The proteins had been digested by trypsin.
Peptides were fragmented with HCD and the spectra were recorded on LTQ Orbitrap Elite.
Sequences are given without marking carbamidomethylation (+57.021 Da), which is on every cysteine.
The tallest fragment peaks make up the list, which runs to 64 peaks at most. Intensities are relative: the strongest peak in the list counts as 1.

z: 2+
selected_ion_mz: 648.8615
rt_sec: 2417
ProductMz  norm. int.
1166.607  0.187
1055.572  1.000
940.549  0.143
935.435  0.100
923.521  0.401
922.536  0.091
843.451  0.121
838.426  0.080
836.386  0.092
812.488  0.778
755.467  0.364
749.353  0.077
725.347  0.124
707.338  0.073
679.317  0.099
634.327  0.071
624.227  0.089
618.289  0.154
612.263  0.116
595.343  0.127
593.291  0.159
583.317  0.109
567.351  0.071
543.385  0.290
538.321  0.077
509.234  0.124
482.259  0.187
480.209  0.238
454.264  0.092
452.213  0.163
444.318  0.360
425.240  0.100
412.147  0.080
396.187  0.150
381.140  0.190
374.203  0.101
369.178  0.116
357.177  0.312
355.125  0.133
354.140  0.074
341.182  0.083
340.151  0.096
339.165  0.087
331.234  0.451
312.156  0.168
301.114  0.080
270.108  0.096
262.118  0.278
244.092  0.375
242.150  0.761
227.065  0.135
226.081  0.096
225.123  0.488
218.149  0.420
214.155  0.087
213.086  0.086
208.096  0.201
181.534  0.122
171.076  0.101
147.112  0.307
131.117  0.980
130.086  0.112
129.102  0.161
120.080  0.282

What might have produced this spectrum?
LQDQGPDVLLAK
Estimated probability: 99%

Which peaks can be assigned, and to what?
y1+	147.112
y2+	218.149
y3+	331.234
y4+	444.318
y5+	543.385
y7+	755.467
y8+	812.488
y9+	940.549
y10+	1055.572
b2+	242.150
b3+	357.177
y1-H2O+	129.102
y1-NH3+	130.086
y9-H2O+	922.536
y9-NH3+	923.521
y11-NH3+	1166.607
y11-H2O++	583.317
b2-NH3+	225.123
b3-H2O+	339.165
b3-NH3+	340.151
b8-NH3+	836.386
a2+	214.155
internal PD	213.086
internal QD	244.092
internal GPD	270.108
internal DQG	301.114
internal PDV	312.156
internal GPDV	369.178
internal PDVL	425.240
internal PDVLL	538.321

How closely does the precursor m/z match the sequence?
-0.1 ppm, based on a calculated m/z of 648.8615.

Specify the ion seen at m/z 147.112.
m/z 147.112 represents y1+, namely the last residue (K), charge 1+.

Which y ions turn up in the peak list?
y1, y2, y3, y4, y5, y7, y8, y9 and y10.